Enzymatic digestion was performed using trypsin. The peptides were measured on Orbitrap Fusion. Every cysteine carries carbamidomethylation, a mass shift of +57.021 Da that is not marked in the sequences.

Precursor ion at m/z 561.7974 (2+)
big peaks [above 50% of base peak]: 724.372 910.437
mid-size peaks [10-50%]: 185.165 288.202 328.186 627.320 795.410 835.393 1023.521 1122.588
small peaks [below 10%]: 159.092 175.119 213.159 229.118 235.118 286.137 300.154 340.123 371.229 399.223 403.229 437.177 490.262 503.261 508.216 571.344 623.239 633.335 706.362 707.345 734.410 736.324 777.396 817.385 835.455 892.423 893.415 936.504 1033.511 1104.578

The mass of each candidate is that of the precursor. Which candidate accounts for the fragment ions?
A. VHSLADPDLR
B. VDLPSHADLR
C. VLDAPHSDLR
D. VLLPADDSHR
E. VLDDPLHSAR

Choice C (VLDAPHSDLR). Match counts for b and y ions: 5 for A, 7 for B, 14 for C, 4 for D and 6 for E.

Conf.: very strong
Annotated peaks: 175.119: y1, 185.165: a2, 213.159: b2, 229.118: internal-LD, 235.118: internal-PH, 288.202: y2, 300.154: internal-LDA, 328.186: b3, 340.123: internal-HSD, 371.229: a4, 399.223: b4, 403.229: y3, 437.177: internal-PHSD, 490.262: y4, 503.261: y9-H2O++, 627.320: y5, 633.335: b6, 706.362: y6-H2O, 707.345: y6-NH3, 724.372: y6, 777.396: y7-H2O, 795.410: y7, 817.385: b8-H2O, 835.393: b8, 892.423: y8-H2O, 893.415: y8-NH3, 910.437: y8, 1023.521: y9, 1122.588: precursor